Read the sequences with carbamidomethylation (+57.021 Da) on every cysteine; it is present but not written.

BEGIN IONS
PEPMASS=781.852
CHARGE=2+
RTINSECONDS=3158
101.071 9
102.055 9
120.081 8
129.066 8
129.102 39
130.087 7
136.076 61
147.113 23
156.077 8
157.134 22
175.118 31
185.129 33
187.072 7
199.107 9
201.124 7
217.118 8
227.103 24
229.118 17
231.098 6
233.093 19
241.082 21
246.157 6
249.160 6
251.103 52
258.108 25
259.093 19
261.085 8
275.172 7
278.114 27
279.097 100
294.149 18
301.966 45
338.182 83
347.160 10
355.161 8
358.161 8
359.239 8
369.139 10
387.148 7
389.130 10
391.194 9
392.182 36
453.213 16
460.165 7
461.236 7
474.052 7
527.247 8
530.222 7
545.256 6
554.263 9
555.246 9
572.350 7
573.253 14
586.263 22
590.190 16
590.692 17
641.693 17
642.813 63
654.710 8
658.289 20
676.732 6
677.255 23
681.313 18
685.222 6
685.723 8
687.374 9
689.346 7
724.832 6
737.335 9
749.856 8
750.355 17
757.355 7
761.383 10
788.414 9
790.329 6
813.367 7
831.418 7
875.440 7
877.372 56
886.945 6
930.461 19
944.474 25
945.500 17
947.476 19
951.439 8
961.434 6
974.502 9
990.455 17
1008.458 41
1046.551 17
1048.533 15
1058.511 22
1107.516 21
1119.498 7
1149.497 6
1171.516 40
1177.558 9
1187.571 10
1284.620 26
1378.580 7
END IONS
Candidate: N(deam)YIYGGHVSNYM(ox)K
Estimated confidence: 75%
Observed mass: 1561.689 Da
Fragment ions: y1-H2O = 129.102, y1-NH3 = 130.087, immonium Y = 136.076, y1 = 147.113, a2 = 251.103, b2-H2O = 261.085, YGG internal = 278.114, b2 = 279.097, y2 = 294.149, b3 = 392.182, b8++ = 453.213, y10-CH4SO++ = 554.263, b4 = 555.246, y10++ = 586.263, y11++ = 642.813, y5 = 658.289, p-CH4SO++ = 749.856, y6 = 757.355, y8 = 951.439, y9-H2O = 990.455, y9 = 1008.458, y10-CH4SO = 1107.516, y10 = 1171.516, y11 = 1284.620

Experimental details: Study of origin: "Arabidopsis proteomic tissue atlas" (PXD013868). The sample comes from Arabidopsis thaliana. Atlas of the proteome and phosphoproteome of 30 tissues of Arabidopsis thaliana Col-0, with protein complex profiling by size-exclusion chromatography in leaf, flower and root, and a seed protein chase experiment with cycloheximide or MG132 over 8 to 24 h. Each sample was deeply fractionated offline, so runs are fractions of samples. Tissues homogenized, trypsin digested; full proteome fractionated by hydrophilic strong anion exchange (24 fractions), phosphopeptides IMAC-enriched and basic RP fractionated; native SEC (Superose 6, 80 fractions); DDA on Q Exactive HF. Experimental condition: strain: Columbia-0; genotype: wild type. Proteolytic enzyme: trypsin. MS instrument: Q Exactive HF | fragmentation: HCD.